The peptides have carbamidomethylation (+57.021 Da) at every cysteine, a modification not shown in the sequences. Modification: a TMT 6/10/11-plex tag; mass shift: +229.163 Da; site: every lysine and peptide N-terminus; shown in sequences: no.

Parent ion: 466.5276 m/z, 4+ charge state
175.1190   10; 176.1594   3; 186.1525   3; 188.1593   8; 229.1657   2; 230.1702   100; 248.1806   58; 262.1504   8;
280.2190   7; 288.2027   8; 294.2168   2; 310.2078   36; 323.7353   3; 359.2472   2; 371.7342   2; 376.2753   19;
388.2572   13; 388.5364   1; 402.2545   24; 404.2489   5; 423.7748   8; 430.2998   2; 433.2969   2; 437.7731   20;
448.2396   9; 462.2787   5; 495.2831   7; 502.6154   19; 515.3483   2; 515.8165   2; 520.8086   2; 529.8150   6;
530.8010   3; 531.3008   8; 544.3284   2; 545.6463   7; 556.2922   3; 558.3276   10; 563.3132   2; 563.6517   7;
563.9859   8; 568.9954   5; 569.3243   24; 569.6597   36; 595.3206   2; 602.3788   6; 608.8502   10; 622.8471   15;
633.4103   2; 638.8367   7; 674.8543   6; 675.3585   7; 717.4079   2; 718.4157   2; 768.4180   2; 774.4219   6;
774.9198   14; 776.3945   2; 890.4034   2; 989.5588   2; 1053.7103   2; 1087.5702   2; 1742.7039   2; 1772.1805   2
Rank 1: KSEAPSGESRK (0.99)
Modified residues: only the fixed ones | Molecular formula: C71[13C]12H142N19[15N]3O25 | Theoretical neutral mass: 1862.0830 Da | Explained intensity: 44% | Bond coverage: 8 of 10 | Neutral mass: 1862.081 Da | Residues the ladder does not order: P5-S6, S9-R10
Fragment ions: 230.1702 tag ion, 294.2168 b1^2+, 310.2078 y3^2+, 359.2472 y1-17, 376.2753 y1, 402.2545 b3^2+, 437.7731 b4^2+, 495.2831 y7^2+, 515.3483 y2-17, 520.8086 b6-18^2+, 529.8150 b6^2+, 530.8010 y8^2+, 558.3276 b7^2+, 595.3206 y9^2+, 602.3788 y3-17, 622.8471 b8^2+, 638.8367 y10^2+, 989.5588 y7

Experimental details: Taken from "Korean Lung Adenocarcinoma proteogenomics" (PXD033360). The sample originates from Homo sapiens. The sample: material: lung tissue; clinical group: never-smoker lung adenocarcinoma without EGFR or ALK alteration; extract: tryptic peptides, high-pH reversed-phase fraction, global proteome; fraction: 1. Proteolysis was carried out with trypsin. Fragmentation by HCD; spectra measured on Q Exactive.